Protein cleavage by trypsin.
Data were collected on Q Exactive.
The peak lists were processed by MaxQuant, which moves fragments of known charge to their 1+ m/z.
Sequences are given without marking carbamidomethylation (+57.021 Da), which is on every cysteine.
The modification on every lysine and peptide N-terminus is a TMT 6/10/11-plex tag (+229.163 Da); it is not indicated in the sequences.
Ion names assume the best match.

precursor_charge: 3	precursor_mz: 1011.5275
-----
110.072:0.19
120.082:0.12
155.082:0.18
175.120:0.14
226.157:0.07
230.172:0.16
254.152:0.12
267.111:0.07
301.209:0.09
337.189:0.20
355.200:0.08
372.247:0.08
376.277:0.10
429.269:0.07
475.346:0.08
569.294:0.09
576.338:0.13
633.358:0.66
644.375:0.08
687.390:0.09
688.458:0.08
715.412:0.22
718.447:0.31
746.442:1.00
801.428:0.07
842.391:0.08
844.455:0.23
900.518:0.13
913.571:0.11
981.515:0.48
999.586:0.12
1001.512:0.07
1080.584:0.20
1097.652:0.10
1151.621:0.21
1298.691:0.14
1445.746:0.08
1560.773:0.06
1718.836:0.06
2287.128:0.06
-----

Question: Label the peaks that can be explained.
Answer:
- 175.120: y1 +R
- 644.375: y6
- 715.412: y7 +A
- 844.455: y8 +E
- 981.515: y9 +H
- 1080.584: y10 +V
- 1151.621: y11 +A
- 1298.691: y12 +F
- 1560.773: y14 +DF
- 2287.128: y22
- 301.209: b1 +A
- 372.247: b2 +A
- 429.269: b3 +G
- 576.338: b4 +F
- 633.358: b5 +G
- 746.442: b6 +I
- 900.518: b8 +PG
- 999.586: b9 +V
- 718.447: a6
- 155.082: internal-PG
- 254.152: internal-PGV
- 267.111: internal-HE
- 355.200: internal-PGVT
- 569.294: internal-PGVTVD
- 110.072: H immonium
- 120.082: F immonium
- 230.172: whole tag

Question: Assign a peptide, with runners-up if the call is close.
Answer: AAGFGIPGVTVDGTDFFAVHEAAGEVIR (firm, 99%)

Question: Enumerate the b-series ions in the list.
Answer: b1, b2, b3, b4, b5, b6, b8 and b9.

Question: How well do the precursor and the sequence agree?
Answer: Expected m/z 1011.5275; deviation 0.0 ppm.